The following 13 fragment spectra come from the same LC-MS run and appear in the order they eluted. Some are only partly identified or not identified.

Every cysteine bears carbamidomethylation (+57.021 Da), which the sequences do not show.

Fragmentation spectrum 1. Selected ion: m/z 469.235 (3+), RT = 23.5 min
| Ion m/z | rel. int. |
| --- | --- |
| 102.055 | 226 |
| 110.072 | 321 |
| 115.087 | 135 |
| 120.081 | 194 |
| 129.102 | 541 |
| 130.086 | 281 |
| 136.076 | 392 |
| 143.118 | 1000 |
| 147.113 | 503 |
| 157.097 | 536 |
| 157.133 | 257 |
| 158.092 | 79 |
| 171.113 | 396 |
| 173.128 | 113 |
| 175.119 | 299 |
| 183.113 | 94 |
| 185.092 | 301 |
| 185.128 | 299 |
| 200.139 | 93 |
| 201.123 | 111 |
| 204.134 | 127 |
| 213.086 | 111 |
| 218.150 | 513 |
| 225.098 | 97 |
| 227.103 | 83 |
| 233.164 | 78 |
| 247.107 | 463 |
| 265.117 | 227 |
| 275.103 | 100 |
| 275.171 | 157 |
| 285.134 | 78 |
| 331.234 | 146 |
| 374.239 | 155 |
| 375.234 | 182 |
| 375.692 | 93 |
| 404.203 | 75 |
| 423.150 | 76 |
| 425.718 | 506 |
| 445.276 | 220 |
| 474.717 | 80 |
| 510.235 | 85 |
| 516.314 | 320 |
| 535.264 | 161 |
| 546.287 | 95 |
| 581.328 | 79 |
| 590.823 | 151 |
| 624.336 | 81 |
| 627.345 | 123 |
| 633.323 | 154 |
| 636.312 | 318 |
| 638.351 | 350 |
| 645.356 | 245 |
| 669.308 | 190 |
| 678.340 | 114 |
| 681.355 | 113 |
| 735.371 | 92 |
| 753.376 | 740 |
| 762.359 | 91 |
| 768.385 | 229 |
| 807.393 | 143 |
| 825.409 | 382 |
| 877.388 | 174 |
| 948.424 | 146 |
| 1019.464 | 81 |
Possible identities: unassigned
Neutral mass: 1404.683 Da

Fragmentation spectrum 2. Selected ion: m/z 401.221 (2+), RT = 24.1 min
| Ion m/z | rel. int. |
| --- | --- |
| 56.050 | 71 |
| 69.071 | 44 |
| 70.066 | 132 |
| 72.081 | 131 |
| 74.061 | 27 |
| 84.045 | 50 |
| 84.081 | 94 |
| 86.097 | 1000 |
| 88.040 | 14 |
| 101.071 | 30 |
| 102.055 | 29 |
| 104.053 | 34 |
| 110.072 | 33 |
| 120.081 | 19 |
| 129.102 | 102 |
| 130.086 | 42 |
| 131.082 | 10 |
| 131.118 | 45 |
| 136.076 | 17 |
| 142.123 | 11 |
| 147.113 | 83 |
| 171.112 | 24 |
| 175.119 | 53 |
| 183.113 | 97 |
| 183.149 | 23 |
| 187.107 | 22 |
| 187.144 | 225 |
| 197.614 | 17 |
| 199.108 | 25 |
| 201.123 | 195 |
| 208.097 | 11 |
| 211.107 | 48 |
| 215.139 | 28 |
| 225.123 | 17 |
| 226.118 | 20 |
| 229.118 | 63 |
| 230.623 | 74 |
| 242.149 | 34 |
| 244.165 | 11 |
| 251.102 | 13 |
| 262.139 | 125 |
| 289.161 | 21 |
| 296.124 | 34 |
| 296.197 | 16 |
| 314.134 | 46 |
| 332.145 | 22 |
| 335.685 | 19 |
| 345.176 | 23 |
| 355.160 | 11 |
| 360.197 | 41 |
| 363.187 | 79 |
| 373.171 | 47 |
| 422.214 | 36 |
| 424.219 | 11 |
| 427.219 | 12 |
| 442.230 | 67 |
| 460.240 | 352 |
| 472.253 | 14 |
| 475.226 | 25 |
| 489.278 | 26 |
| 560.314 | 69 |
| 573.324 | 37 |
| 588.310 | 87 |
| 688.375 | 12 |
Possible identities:
1) EVIPTDK (confidence 0.80)
Neutral mass: 800.427 Da
Annotated peaks:
immonium P: 70.066
immonium V: 72.081
immonium T: 74.061
immonium E-H2O: 84.045
immonium K-NH3: 84.081
immonium L/I: 86.097
immonium D: 88.040
a1: 102.055
y1-H2O: 129.102
y1-NH3: 130.086
y1: 147.113
internal PT-CO: 171.112
internal PT: 199.108
a2: 201.123
b2-H2O: 211.107
b2: 229.118
y4^2+: 230.623
y2: 262.139
internal PTD-H2O: 296.124
internal PTD: 314.134
y3-H2O: 345.176
y3: 363.187
internal IPTD: 427.219
y4-H2O: 442.230
y4: 460.240
y5: 573.324

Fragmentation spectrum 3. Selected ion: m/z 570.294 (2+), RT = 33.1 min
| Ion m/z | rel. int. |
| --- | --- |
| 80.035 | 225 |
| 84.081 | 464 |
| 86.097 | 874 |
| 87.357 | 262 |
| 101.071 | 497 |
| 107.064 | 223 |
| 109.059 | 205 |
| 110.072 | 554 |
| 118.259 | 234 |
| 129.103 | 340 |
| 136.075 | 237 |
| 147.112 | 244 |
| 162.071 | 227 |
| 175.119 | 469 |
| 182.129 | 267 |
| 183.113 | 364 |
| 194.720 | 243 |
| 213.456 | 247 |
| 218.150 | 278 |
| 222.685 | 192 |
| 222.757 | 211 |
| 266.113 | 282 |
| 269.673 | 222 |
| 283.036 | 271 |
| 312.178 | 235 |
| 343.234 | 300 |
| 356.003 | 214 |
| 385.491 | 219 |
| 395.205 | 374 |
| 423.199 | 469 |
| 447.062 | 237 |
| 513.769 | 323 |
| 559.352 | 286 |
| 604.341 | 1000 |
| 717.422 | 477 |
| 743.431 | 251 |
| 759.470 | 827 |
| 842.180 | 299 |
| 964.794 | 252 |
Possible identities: no reliable match
Neutral mass: 1138.573 Da

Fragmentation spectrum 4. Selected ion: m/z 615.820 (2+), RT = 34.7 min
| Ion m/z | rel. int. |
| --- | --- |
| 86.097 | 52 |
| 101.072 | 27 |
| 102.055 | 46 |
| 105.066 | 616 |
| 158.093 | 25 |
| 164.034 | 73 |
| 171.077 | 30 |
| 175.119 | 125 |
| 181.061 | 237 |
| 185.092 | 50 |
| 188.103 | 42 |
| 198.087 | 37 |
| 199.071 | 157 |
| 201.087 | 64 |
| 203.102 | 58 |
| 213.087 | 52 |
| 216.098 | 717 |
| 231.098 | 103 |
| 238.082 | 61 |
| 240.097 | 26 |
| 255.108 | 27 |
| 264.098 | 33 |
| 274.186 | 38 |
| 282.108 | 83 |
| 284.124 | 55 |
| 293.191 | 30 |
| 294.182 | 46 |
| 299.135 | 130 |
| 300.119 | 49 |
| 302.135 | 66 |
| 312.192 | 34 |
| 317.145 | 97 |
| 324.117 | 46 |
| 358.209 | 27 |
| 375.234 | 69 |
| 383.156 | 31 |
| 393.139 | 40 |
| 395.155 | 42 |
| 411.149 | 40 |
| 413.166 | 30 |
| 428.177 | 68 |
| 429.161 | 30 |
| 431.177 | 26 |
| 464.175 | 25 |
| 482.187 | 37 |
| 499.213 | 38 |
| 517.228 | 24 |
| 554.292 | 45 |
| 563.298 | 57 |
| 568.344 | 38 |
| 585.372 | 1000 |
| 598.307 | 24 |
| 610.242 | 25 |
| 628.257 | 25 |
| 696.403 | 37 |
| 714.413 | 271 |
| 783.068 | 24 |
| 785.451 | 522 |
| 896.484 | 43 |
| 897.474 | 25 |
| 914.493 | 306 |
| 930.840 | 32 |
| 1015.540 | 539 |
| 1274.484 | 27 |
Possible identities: no peptide assigned
Neutral mass: 1229.625 Da

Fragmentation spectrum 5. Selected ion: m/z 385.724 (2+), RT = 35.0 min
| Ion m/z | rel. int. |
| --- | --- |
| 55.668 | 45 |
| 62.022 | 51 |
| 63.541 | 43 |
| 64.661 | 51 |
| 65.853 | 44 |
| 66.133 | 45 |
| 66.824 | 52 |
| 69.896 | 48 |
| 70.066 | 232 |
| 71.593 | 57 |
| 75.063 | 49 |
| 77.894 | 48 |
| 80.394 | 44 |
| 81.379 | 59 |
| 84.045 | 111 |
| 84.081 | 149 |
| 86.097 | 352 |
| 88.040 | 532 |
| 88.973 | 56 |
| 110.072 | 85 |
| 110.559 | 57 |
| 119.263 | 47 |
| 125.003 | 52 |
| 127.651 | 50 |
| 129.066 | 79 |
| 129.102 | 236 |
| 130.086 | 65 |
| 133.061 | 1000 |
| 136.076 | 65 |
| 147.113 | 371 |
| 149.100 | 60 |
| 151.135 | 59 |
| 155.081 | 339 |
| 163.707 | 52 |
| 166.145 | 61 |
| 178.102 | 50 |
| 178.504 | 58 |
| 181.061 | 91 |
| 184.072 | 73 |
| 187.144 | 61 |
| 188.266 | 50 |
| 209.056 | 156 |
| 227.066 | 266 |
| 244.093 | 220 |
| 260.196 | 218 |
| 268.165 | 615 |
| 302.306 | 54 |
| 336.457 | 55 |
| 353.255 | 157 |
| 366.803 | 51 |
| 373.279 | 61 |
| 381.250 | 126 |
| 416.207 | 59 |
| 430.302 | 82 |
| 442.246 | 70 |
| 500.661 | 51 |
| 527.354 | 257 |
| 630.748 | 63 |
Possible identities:
1) DQPGLLK (confidence 0.85)
Modified residues: none | Neutral mass: 769.433 Da
Annotated peaks:
immonium P: 70.066
immonium Q-NH3: 84.045
immonium K-NH3: 84.081
immonium L/I: 86.097
a1: 88.040
y1-H2O: 129.102
y1-NH3: 130.086
y1: 147.113
b2-NH3: 227.066
b2: 244.093
y2: 260.196
internal PGL: 268.165
y3: 373.279
internal PGLL: 381.250
y4: 430.302
y5: 527.354

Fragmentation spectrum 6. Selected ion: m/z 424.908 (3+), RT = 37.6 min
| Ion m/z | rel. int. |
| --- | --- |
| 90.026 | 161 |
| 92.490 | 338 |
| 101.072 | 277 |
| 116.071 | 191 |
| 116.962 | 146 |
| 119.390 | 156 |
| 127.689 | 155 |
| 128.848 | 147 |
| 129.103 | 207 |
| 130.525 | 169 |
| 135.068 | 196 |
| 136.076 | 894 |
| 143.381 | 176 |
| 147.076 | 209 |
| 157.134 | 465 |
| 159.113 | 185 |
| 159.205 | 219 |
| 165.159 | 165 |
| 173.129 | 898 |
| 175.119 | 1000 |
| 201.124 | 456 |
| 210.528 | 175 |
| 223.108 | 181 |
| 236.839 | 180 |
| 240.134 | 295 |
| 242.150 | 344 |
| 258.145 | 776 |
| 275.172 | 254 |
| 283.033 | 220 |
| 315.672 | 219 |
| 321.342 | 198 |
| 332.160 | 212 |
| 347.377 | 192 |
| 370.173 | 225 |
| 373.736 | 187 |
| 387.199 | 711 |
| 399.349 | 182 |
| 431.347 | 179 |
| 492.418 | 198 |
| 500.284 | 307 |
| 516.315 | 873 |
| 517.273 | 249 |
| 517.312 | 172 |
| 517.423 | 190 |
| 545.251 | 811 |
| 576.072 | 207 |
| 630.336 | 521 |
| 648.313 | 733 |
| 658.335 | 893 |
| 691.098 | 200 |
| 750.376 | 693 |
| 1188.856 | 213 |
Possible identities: unknown
Neutral mass: 1271.702 Da

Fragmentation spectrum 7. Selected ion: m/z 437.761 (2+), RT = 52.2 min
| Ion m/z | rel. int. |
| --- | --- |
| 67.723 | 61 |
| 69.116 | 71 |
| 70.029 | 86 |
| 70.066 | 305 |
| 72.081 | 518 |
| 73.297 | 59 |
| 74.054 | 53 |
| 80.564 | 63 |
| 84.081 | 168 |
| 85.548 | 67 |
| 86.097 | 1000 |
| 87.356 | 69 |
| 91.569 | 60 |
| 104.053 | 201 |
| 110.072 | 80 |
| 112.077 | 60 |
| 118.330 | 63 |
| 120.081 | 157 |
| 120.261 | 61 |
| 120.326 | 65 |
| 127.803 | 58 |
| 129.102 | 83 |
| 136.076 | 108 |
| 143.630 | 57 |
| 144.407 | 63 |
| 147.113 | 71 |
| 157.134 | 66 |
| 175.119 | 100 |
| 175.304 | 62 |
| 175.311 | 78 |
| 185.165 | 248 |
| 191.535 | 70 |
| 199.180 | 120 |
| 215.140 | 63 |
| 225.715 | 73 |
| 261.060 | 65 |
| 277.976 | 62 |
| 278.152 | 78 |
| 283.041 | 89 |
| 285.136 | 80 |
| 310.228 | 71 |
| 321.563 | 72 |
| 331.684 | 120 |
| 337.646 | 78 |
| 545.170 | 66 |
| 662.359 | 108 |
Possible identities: unknown
Neutral mass: 873.507 Da

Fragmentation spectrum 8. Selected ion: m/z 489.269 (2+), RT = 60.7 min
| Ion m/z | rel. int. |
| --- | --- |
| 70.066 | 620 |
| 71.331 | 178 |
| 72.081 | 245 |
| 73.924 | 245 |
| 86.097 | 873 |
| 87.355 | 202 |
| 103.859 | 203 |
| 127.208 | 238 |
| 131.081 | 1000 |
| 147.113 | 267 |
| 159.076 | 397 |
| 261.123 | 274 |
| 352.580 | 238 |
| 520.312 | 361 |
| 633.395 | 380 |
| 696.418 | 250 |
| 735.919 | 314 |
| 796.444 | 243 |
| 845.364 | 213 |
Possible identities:
1) SAGELPYLK (confidence 0.80)
Neutral mass: 976.523 Da
Annotated peaks:
immonium P: 70.066
immonium L/I: 86.097
a2: 131.081
y1: 147.113
b2: 159.076
internal PY: 261.123
y4: 520.312
y5: 633.395

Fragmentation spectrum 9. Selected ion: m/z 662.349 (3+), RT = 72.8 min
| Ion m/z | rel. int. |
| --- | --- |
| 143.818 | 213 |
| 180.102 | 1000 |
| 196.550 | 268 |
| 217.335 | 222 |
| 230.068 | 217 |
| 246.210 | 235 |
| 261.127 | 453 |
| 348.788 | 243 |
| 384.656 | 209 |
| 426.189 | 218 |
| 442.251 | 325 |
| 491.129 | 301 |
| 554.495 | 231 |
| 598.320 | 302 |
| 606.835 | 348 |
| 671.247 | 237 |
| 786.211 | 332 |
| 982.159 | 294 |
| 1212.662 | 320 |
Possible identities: no peptide assigned
Neutral mass: 1984.025 Da

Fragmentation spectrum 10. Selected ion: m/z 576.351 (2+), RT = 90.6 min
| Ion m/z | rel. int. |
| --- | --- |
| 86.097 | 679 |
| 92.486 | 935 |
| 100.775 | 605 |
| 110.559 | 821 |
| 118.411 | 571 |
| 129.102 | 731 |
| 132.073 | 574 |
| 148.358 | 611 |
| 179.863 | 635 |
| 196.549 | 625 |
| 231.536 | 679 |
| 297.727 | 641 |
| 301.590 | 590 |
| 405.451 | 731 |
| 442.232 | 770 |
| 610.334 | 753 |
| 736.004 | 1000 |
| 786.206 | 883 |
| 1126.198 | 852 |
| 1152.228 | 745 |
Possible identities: unassigned
Neutral mass: 1150.687 Da

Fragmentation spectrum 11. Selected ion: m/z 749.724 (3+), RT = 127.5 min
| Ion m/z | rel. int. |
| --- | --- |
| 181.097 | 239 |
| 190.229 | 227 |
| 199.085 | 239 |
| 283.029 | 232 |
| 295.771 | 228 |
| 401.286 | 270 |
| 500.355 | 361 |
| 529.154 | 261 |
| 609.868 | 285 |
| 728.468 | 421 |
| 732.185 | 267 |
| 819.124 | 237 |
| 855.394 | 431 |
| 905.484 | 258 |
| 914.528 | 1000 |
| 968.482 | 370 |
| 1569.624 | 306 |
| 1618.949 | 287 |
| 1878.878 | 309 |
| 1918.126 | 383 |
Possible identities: unknown
Neutral mass: 2246.150 Da

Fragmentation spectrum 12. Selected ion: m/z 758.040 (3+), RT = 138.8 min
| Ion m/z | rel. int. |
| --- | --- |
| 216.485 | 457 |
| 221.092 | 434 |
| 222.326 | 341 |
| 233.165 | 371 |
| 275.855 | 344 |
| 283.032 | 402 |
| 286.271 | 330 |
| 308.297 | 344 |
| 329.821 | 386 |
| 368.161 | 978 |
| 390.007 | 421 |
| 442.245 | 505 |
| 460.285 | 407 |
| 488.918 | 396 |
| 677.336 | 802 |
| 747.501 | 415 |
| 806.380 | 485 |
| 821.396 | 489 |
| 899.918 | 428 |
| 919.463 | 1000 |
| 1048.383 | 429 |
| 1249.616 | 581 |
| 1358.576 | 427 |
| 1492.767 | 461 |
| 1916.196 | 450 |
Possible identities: no peptide assigned
Neutral mass: 2271.098 Da

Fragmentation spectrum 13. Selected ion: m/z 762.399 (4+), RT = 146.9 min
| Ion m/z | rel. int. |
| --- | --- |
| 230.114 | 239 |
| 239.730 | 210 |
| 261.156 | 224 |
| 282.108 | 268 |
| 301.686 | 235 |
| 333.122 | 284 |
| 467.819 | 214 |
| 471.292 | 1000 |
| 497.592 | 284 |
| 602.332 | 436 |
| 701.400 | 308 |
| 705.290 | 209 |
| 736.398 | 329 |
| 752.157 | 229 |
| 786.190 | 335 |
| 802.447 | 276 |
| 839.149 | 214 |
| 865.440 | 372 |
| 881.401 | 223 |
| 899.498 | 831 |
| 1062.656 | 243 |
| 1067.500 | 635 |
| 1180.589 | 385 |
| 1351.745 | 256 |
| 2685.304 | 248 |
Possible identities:
1) DGIHSLLESDLTQLLVNPSDPTVMPLNK (confidence 0.90)
Modified residues: none | Neutral mass: 3045.567 Da
Annotated peaks:
internal TQ: 230.114
y2: 261.156
y4: 471.292
y5: 602.332
y6: 701.400
b7: 736.398
y7: 802.447
b8: 865.440
y8: 899.498
b10: 1067.500
b11: 1180.589

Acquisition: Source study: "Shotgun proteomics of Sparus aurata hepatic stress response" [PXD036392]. The sample was obtained from Sparus aurata. Proteins were digested with trypsin. Tandem mass spectra were obtained on Q Exactive.